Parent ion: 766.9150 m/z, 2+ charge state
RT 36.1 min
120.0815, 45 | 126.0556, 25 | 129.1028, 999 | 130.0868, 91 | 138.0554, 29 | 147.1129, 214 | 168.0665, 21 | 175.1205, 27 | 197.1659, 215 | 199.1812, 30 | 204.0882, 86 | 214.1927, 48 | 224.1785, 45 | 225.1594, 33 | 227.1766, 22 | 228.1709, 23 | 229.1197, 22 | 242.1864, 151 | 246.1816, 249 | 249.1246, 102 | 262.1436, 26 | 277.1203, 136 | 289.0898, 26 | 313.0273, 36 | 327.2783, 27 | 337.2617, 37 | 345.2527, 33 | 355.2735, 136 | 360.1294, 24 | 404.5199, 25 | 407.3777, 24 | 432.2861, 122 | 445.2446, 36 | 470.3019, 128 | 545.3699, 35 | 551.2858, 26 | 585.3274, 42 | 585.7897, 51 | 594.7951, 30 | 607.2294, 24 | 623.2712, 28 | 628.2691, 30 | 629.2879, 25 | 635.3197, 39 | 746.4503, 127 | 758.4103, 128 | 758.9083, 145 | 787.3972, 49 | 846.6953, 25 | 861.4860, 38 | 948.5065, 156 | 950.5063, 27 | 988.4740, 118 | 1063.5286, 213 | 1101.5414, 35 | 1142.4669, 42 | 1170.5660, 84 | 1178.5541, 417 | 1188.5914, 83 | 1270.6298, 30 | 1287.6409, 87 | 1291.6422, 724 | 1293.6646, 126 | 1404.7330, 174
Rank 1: KILDDSDSNLSVVK (about even) or KIIDDSDSNLSVVK (about even)
Mass alone cannot separate the I and L versions.
Precursor neutral mass: 1531.815 Da
Peak annotations for the first candidate: 147.11 is y1; 246.18 is y2; 345.25 is y3; 432.29 is y4; 545.37 is y5; 746.45 is y7; 861.49 is y8; 948.51 is y9; 1063.53 is y10; 1178.55 is y11; 1291.64 is y12; 1404.73 is y13; 242.19 is b2; 355.27 is b3; 470.30 is b4; 585.33 is b5; 787.40 is b7; 988.47 is b9; 1101.54 is b10; 551.29 is b10++; 1188.59 is b11; 594.80 is b11++; 1287.64 is b12; 129.10 is y1-H2O; 130.09 is y1-NH3; 228.17 is y2-H2O; 224.18 is b2-H2O; 225.16 is b2-NH3; 337.26 is b3-H2O; 1170.57 is b11-H2O; 585.79 is b11-H2O++; 1270.63 is b12-NH3; 635.32 is b12-H2O++; 214.19 is a2; 327.28 is a3; 758.41 is parent-NH3++; 199.18 is internal-IL-CO; 227.18 is internal-IL; 229.12 is internal-LD; 758.91 is parent-NH3++ iso1

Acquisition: Organism of origin: Homo sapiens. Fragment ions were generated by HCD.